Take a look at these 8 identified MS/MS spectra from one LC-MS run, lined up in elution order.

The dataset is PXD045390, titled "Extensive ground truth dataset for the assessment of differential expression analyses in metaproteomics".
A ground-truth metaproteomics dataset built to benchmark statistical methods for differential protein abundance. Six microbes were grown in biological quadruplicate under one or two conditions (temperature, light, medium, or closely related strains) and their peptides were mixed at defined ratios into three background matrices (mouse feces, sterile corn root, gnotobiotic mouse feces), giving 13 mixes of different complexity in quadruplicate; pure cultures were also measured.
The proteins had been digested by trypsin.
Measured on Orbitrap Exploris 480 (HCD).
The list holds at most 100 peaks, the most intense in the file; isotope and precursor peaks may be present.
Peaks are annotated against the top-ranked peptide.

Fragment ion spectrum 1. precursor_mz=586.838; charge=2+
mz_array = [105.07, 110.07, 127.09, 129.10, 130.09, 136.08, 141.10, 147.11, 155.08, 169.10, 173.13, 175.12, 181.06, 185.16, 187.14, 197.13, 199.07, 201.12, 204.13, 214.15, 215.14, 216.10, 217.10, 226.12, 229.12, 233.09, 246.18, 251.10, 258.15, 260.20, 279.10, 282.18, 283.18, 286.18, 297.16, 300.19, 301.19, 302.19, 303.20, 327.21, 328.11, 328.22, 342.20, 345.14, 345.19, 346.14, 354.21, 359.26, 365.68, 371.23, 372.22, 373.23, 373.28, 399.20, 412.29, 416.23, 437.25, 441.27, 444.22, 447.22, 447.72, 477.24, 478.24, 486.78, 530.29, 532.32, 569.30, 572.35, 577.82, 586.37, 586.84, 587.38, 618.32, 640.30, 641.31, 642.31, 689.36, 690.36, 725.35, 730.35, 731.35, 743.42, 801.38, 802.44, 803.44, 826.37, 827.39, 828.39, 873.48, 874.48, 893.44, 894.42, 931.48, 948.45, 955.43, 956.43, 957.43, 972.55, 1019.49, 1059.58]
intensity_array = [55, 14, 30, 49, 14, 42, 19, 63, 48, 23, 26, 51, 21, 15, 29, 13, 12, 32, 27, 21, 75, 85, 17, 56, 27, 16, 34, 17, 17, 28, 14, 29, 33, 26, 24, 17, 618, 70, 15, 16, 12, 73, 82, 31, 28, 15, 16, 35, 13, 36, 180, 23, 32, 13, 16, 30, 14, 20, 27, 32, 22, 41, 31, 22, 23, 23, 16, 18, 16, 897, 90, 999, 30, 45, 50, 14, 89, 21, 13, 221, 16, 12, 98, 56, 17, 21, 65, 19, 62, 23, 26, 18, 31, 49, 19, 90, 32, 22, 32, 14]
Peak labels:
689.36 → y_6
873.48 → y_8
802.44 → y_7
175.12 → y_1
371.23 → b_4
201.12 → b_2
618.32 → y_5
282.18 → b_3-18
173.13 → a_2
530.29 → y_10^2
874.48 → y_8 M+1
972.55 → y_9
486.78 → y_9^2
690.36 → y_6 M+1
300.19 → b_3
803.44 → y_7 M+1
1059.58 → y_10
437.25 → y_8^2
Candidate sequences:
* ISVAIAAEKDR: high
PTMs: none | Intensity explained: 10% | Observed mass: 1171.661 Da
Probable second peptide in the scan: GPAFAPANDASR, charge 2, m/z 587.29; its peaks: b_2 155.08, b_3 226.12, b_5 444.22, y_7 730.35, y_8 801.38, y_9 948.45, y_10 1019.49

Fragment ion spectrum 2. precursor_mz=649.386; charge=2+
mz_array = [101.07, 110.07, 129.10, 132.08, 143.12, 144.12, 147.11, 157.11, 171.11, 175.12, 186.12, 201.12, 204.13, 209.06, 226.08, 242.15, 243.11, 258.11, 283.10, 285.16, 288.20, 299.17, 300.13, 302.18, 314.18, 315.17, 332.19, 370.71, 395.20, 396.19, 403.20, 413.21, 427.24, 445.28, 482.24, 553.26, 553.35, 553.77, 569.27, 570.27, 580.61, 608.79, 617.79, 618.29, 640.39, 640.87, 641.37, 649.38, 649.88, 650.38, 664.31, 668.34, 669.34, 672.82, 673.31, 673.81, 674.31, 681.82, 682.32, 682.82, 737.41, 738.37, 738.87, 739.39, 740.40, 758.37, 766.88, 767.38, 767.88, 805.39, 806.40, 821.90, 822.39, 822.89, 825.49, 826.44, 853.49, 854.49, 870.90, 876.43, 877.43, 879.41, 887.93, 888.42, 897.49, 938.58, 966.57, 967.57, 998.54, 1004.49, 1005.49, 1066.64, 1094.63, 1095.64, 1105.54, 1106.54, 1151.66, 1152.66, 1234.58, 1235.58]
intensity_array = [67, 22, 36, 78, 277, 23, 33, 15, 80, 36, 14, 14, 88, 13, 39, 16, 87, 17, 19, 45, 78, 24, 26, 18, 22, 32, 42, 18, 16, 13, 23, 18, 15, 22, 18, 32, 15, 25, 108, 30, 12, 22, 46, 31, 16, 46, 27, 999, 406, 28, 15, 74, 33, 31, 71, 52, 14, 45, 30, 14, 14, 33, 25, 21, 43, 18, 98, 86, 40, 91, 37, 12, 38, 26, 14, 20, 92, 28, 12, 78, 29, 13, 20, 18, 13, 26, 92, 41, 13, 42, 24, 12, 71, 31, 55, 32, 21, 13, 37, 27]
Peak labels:
649.38 → precursor^2
649.88 → precursor^2 M+1
966.57 → b_10
853.49 → b_9
204.13 → y_2
1094.63 → b_11
101.07 → imm Q
640.87 → precursor-17^2
740.40 → b_8
332.19 → y_3
967.57 → b_10 M+1
129.10 → y_1-18
147.11 → y_1
315.17 → y_3-17
1095.64 → b_11 M+1
854.49 → b_9 M+1
650.38 → precursor^2 M+2
641.37 → precursor-17^2 M+1
938.58 → a_10
299.17 → internal-LQG
314.18 → y_3-18
445.28 → y_4
1151.66 → b_12
370.71 → b_8^2
427.24 → b_9^2
186.12 → y_2-18
1152.66 → b_12 M+1
1066.64 → a_11
Candidate sequences:
* RPGVSTAALLQGK: very high
PTMs: none | Intensity explained: 47% | Observed mass: 1296.757 Da
Probable second peptide in the scan: GINQGLQETQAHVSSGYR, charge 3, m/z 648.99; its peaks: b_2 171.11, y_1 175.12, b_3 285.16, y_3 395.20, b_4 413.21, y_4 482.24, y_5 569.27, y_6 668.34, y_7 805.39, y_8 876.43, y_9 1004.49, y_10 1105.54, y_11 1234.58

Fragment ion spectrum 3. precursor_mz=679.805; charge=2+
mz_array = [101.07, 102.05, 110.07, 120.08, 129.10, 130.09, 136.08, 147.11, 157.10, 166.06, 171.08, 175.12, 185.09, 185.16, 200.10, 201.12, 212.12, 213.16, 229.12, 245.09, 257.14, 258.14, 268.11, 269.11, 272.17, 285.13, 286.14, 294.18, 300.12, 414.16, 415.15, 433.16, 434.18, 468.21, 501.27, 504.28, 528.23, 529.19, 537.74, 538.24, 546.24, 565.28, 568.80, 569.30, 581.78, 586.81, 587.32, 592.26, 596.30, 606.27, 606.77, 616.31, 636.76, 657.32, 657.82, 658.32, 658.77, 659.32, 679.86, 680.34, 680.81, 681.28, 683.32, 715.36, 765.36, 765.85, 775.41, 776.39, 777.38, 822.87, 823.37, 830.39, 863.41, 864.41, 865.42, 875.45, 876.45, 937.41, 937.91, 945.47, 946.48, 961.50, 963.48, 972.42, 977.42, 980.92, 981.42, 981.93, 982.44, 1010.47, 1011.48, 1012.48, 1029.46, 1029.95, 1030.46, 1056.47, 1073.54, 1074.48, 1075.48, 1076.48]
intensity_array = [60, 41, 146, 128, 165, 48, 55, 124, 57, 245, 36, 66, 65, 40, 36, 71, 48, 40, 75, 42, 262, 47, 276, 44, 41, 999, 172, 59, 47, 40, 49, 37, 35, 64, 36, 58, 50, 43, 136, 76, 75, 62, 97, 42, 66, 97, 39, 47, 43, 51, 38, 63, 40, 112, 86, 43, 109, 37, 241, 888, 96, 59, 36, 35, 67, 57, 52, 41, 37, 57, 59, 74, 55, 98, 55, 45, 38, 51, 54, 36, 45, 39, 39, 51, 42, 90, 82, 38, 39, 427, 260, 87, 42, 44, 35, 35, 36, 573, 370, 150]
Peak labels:
285.13 → b_2
1074.48 → y_9
1010.47 → y_9-64
1075.48 → y_9 M+1
257.14 → a_2
1011.48 → y_9-64 M+1
286.14 → b_2 M+1
129.10 → y_1-18
1076.48 → y_9 M+2
110.07 → imm H
537.74 → y_9^2
120.08 → imm F
147.11 → y_1
1012.48 → y_9-64 M+2
538.24 → y_9^2 M+1
830.39 → y_7
294.18 → y_2
606.27 → y_10^2
130.09 → y_1-17
258.14 → a_2 M+1
977.42 → y_8
606.77 → y_10^2 M+1
683.32 → y_6
1056.47 → y_9-18
Candidate sequences:
* FHPM(+15.99)FC(+57.02)GTAFK: very high
PTMs: oxidation on M4 and carbamidomethylation on C6 | Intensity explained: 45% | Observed mass: 1357.595 Da

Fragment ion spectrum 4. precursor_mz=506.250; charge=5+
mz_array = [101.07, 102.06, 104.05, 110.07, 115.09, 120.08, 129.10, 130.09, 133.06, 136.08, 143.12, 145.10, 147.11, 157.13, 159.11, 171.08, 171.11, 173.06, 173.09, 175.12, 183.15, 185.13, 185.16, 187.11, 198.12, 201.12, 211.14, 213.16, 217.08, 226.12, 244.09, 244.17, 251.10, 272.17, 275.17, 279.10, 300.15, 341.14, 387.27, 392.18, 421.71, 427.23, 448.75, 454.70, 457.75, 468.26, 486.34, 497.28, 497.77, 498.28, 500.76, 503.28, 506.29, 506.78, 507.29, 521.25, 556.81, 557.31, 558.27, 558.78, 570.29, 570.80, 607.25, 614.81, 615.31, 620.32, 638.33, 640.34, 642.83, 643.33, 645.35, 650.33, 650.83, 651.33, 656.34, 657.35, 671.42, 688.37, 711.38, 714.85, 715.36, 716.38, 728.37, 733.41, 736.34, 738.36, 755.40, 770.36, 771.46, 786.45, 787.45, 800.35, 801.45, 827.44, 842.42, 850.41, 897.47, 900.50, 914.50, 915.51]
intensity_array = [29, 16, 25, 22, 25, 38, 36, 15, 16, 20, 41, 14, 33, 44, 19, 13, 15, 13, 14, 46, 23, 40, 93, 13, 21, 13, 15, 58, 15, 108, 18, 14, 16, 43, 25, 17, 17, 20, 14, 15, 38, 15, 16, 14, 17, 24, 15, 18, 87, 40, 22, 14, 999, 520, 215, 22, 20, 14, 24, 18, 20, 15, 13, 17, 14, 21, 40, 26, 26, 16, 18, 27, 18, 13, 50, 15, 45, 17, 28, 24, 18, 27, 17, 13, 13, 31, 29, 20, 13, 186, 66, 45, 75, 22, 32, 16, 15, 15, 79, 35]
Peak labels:
226.12 → b_4-17^2
656.34 → b_6
638.33 → b_6-18
120.08 → imm F
129.10 → y_1-18
147.11 → y_1
738.36 → b_7-17
755.40 → b_7
101.07 → imm Q
716.38 → y_7
650.33 → y_12^2
104.05 → imm M
714.85 → y_13^2
558.27 → y_10^2
468.26 → b_4
500.76 → y_9^2
110.07 → imm H
770.36 → y_14-17^2
497.28 → y_5-17
715.36 → y_13^2 M+1
558.78 → y_10^2 M+1
645.35 → y_6
650.83 → y_12^2 M+1
300.15 → internal-ALD
614.81 → y_11^2
102.06 → imm E
130.09 → y_1-17
427.23 → y_8^2
615.31 → y_11^2 M+1
187.11 → y_2-17
651.33 → y_12^2 M+2
Candidate sequences:
* DRPVTSVTDQEALDFHAMGRPGK: very high
PTMs: none | Intensity explained: 18% | Observed mass: 2526.214 Da

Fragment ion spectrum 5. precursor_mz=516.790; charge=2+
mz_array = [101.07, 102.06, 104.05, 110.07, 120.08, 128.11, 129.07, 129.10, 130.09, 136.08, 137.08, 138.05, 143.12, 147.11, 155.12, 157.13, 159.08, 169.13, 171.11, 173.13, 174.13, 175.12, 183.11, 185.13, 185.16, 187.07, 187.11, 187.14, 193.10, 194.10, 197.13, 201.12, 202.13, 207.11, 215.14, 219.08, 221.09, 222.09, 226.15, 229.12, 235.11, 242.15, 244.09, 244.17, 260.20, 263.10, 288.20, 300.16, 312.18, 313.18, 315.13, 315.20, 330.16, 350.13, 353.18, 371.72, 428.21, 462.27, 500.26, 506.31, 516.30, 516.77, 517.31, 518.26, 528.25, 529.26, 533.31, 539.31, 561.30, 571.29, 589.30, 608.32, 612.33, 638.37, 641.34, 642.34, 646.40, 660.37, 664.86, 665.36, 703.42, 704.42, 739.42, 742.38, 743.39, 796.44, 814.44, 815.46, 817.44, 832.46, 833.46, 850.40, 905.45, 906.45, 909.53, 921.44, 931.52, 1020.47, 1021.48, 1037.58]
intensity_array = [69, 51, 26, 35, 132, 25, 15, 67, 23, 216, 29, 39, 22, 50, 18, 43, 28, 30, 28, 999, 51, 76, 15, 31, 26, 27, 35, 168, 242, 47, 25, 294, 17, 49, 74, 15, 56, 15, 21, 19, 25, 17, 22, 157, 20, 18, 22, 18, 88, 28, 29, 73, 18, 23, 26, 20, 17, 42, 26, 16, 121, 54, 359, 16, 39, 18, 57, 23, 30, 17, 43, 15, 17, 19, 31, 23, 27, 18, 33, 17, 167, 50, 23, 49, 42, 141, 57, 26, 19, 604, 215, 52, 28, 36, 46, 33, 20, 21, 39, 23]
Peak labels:
173.13 → a_2
832.46 → y_8
201.12 → b_2
833.46 → y_8 M+1
703.42 → y_7
244.17 → y_2
120.08 → imm F
315.20 → y_3
129.10 → y_1-18
533.31 → y_5
814.44 → y_8-18
174.13 → a_2 M+1
102.06 → imm E
147.11 → y_1
704.42 → y_7 M+1
157.13 → internal-LA-28
462.27 → y_4
185.13 → internal-LA
159.08 → internal-EG-28
171.11 → internal-GL
646.40 → y_6
187.07 → internal-EG
130.09 → y_1-17
143.12 → internal-GL-28
226.15 → y_2-18
931.52 → y_9
229.12 → internal-VE
300.16 → internal-EGL
330.16 → b_3
242.15 → internal-GLA
202.13 → b_2 M+1
183.11 → b_2-18
Candidate sequences:
* TVEGLAFAPK: very high
PTMs: none | Intensity explained: 52% | Observed mass: 1031.565 Da
Probable second peptide in the scan: TLIGEGAIGTVNHIR, charge 3, m/z 517.63; its peaks: y_1 175.12, b_2 215.14, y_2 288.20, y_4 539.31, y_5 638.37, b_7 642.34, y_6 739.42, y_7 796.44, y_8 909.53, y_10 1037.58

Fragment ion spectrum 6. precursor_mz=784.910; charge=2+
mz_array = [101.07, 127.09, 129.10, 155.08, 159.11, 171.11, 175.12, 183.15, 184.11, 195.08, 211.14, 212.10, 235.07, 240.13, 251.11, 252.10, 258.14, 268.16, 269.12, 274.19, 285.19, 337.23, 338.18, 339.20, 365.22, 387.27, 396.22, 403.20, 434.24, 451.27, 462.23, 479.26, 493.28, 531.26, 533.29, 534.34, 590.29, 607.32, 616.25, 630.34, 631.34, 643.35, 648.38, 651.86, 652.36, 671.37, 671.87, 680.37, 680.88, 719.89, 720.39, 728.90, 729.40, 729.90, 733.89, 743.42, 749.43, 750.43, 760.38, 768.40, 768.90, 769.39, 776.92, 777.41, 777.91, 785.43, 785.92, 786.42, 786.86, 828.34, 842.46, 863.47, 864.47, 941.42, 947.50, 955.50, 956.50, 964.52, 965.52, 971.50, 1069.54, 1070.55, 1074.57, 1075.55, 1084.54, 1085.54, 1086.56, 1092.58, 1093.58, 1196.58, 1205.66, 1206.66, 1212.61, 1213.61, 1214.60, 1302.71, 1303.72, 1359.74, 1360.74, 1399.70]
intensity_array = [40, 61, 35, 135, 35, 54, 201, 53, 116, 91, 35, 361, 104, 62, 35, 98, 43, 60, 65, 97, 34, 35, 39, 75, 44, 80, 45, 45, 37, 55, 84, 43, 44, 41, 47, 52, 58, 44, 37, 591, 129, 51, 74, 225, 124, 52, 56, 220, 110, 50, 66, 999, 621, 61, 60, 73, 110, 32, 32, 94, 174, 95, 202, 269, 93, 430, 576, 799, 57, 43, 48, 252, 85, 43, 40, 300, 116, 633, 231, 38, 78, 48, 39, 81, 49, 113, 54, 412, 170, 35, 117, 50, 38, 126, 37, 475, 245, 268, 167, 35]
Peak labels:
175.12 → y_1
339.20 → b_4-18
240.13 → b_3-18
451.27 → y_3
171.11 → b_2
1084.54 → y_8
258.14 → b_3
101.07 → imm Q
338.18 → y_2
1212.61 → y_9
434.24 → y_3-17
Candidate sequences:
* VASVQNEYNLLYR: high
* VASVQENYNLLYR: very low
PTMs: none | Intensity explained: 5% | Observed mass: 1567.805 Da
Probable second peptide in the scan: IDGSENPDIPPFGGR, charge 2, m/z 785.88; its peaks: y_5 533.29, b_6 616.25, y_6 630.34, y_7 743.42, b_8 828.34, b_9 941.42, y_9 955.50, y_10 1069.54

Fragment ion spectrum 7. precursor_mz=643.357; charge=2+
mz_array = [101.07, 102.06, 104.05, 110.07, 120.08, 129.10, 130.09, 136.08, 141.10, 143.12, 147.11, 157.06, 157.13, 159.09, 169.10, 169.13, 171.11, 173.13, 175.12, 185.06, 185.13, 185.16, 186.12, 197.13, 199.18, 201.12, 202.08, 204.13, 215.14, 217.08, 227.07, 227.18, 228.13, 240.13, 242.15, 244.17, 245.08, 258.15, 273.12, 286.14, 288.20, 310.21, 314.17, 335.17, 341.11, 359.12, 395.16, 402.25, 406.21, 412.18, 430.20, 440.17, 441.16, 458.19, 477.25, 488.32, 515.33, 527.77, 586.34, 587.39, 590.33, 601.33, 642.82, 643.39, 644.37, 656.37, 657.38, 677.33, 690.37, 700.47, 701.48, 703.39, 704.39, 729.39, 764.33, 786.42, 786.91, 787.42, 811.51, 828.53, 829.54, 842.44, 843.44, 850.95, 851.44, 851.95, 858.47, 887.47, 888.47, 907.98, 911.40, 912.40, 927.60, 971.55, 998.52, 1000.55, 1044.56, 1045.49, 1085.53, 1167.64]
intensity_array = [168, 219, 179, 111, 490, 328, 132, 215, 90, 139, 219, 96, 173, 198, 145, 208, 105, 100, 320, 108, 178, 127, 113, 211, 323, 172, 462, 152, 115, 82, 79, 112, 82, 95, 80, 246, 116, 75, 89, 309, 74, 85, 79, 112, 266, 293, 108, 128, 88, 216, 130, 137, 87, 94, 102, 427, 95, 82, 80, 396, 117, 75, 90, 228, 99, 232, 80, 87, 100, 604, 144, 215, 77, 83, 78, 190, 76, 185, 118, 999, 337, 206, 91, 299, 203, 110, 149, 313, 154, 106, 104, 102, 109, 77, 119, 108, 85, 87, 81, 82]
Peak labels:
828.53 → y_7
700.47 → y_6
488.32 → y_4
587.39 → y_5
829.54 → y_7 M+1
175.12 → y_1
359.12 → b_3
341.11 → b_3-18
102.06 → a_1
101.07 → imm Q
701.48 → y_6 M+1
440.17 → b_4-18
430.20 → a_4
998.52 → b_9
811.51 → y_7-17
245.08 → b_2
927.60 → y_8
458.19 → b_4
441.16 → b_4-17
217.08 → a_2
227.07 → b_2-18
288.20 → y_2
Candidate sequences:
* EDNVQLVSLLR: very high
PTMs: none | Intensity explained: 32% | Observed mass: 1284.699 Da

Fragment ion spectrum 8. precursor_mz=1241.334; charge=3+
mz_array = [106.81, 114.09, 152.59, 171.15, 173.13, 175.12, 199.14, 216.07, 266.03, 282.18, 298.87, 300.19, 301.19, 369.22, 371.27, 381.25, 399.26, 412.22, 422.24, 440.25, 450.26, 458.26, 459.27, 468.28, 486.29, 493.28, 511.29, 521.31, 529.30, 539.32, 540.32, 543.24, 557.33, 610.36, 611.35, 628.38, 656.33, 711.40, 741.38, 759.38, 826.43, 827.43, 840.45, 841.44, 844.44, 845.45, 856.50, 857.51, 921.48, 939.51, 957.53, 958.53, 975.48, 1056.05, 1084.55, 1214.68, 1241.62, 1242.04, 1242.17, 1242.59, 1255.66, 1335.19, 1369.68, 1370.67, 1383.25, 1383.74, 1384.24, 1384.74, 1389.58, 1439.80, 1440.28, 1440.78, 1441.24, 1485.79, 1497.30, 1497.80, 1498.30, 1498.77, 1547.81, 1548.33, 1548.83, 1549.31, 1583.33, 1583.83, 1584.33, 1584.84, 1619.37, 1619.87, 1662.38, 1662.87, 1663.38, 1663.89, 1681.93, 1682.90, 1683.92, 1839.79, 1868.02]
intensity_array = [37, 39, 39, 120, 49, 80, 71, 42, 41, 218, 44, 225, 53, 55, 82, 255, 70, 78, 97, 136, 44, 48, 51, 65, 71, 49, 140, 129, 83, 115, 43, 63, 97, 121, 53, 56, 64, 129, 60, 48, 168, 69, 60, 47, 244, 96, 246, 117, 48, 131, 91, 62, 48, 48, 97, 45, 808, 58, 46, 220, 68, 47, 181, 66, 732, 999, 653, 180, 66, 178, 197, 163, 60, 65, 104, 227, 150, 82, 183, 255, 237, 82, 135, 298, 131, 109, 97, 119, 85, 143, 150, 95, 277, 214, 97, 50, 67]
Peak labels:
1383.74 → y_30^2 M+1
1383.25 → y_30^2
1384.24 → y_30^2 M+2
1583.83 → y_34^2 M+1
1681.93 → y_18
1548.33 → b_34^2 M+1
381.25 → b_4-18
856.50 → y_9
844.44 → b_9
1548.83 → b_34^2 M+2
1497.80 → y_32^2 M+1
300.19 → b_3
282.18 → b_3-18
1547.81 → b_34^2
1384.74 → y_30^2 M+3
1439.80 → y_31^2
826.43 → b_9-18
1663.38 → y_36^2 M+2
1498.30 → y_32^2 M+2
1662.87 → y_36^2 M+1
1583.33 → y_34^2
1584.33 → y_34^2 M+2
939.51 → b_10-18
711.40 → b_8-18
610.36 → b_7-18
171.15 → a_2
857.51 → y_9 M+1
539.32 → b_6-18
1584.84 → y_34^2 M+3
1497.30 → y_32^2
557.33 → b_6
845.45 → b_9 M+1
1663.89 → y_36^2 M+3
957.53 → b_10
1662.38 → y_36^2
371.27 → a_4
175.12 → y_1
199.14 → b_2
486.29 → b_5
399.26 → b_4
827.43 → b_9-18 M+1
1255.66 → y_27^2
1485.79 → y_16
468.28 → b_5-18
543.24 → internal-PGTGTE
958.53 → b_10 M+1
628.38 → b_7
369.22 → internal-LPGT
301.19 → b_3 M+1
540.32 → b_6-18 M+1
Candidate sequences:
* VVTVSAATDLPGTGTEITAAGKPVGTLGSVDGGNGLAIVR: high
PTMs: none | Intensity explained: 66% | Observed mass: 3720.980 Da